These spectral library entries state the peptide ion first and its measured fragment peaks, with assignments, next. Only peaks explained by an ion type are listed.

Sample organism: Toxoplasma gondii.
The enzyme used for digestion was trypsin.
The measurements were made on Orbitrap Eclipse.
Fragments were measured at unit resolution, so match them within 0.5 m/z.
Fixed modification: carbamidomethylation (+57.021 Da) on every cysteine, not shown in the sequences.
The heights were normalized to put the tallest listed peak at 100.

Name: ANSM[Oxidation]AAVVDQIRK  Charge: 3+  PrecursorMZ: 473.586
129.07 31 y1-H2O
500.52 53 y9^2
544.41 61 y4
617.77 49 y11^2
659.43 72 y5
758.52 100 y6
759.60 27 y6 M+1
857.59 29 y7
999.63 32 y9
Match confidence: 0.99

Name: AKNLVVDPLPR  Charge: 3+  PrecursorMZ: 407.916
86.11 63 immonium L/I
175.15 28 y1
200.13 11 b2
272.19 33 y2
385.30 13 y3
427.45 14 b4
482.35 100 y4
483.34 31 y4 M+1
526.42 15 b5
Match confidence: 0.99

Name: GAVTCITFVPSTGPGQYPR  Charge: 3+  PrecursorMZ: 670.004
120.12 28 immonium F
129.02 12 b2
175.13 13 y1
272.21 25 y2
359.31 30 y6^2
387.75 18 y7^2
435.28 13 y3
530.41 84 y10^2
717.47 52 y6
718.44 21 y6 M+1
774.48 46 y7
775.47 15 y7 M+1
850.54 13 b8
875.52 22 y8
876.62 13 y8 M+1
962.51 31 y9
963.58 17 y9 M+1
1041.59 15 y10-H2O
1059.65 100 y10
1060.61 52 y10 M+1
Match confidence: 0.99

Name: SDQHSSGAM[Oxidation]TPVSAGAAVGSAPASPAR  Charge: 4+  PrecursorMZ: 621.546
110.02 9 immonium H
175.16 15 y1
299.84 36 y6^2
459.14 8 b9^2
501.30 14 y5
556.37 10 y13^2
598.39 100 y6
599.46 35 y6 M+1
669.42 12 y7
677.91 9 b14-H2O^2
706.33 13 b15-H2O^2
715.50 14 b15^2
751.29 13 b16^2
756.45 14 y8
770.36 9 b8
777.61 14 b17-H2O^2
786.53 13 b17^2
813.50 31 y9
814.50 17 y9 M+1
1000.45 8 b10-H2O
1018.46 9 b10
Match confidence: 0.99